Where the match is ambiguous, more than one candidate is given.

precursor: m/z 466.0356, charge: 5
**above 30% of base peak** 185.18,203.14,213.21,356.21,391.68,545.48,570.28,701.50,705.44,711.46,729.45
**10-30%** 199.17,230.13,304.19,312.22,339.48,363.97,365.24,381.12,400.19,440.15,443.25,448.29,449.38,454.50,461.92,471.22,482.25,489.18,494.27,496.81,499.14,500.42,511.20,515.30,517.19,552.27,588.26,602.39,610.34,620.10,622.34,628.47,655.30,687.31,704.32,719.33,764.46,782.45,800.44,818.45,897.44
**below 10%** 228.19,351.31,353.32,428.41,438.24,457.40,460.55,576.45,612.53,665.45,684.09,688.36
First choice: HQDLQFAGILNPLDSPHHMR (confidence 0.99)
PTMs: none; Molecular formula: C102H156N32O29S; Theoretical neutral mass: 2325.1437 Da; Error: -0.9 ppm; Share of listed intensity explained: 11%; Bond coverage: 8 of 19; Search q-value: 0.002; Source protein: 28S rRNA (uridine-N(3))-methyltransferase (Spout1, Q3UHX9); Residues: 164-183; Species: Mus musculus; Order not fixed by the main ion series: H1-D3, F6-G8, P12-D14, S15-H17, H18-R20
Peak labels:
443.25,y3 +HMR
764.46,y6 +SPH
545.48,y9^2 +PLD
602.39,y10^2 +N
381.12,b3 +HQD
494.27,b4 +L
622.34,b5 +Q
897.44,b8 +FAG

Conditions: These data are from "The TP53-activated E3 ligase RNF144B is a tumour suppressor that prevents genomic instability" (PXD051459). The sample was taken from Mus musculus. Experimental condition: material: oncogene-expressing (E1A, HRas G12V) mouse embryonic fibroblasts; genotype: Rnf144b knockdown (shRNA); medium: DMEM with 10% FBS. Proteins were proteolysed with trypsin. MS/MS on Orbitrap Eclipse, fragmentation by HCD. Low-resolution MS/MS; allow 0.5 m/z on fragment masses.